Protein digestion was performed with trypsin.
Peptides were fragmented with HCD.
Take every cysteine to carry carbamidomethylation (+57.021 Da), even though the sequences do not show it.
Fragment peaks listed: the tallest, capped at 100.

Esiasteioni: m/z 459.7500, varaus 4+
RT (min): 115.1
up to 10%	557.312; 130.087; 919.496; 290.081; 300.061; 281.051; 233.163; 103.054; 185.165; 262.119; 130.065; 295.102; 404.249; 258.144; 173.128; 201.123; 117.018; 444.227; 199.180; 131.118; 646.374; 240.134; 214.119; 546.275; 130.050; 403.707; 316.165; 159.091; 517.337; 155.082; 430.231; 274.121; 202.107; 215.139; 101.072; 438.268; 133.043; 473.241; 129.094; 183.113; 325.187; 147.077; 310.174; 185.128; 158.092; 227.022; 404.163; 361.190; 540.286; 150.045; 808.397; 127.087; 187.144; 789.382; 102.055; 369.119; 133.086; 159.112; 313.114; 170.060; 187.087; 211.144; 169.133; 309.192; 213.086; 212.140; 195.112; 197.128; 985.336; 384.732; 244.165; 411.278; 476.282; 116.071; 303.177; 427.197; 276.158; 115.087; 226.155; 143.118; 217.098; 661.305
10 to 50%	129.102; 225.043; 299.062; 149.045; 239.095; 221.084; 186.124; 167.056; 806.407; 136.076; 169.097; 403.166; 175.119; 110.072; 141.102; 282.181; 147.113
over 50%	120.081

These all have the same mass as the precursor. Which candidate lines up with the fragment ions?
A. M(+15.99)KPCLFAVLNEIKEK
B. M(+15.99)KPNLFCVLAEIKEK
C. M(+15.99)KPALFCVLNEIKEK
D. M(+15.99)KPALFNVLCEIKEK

D, which is M(+15.99)KPALFNVLCEIKEK. Matched b and y ion counts: 5 for A, 5 for B, 7 for C and 10 for D.

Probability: 99%
Identified fragments: 147.11 [y1], 276.16 [y2], 404.25 [y3], 517.34 [y4], 646.37 [y5], 806.41 [y6], 403.71 [y6++], 919.50 [y7], 444.23 [b4], 557.31 [b5], 129.10 [y1-H2O], 130.09 [y1-NH3], 258.14 [y2-H2O], 789.38 [y6-NH3], 212.14 [b2-CH4SO], 309.19 [b3-CH4SO], 427.20 [b4-NH3], 540.29 [b5-NH3], 282.18 [internal PAL], 361.19 [internal FNV], 403.17 [internal LCE], 102.06 [E immonium], 120.08 [F immonium], 133.04 [C(cam) immonium]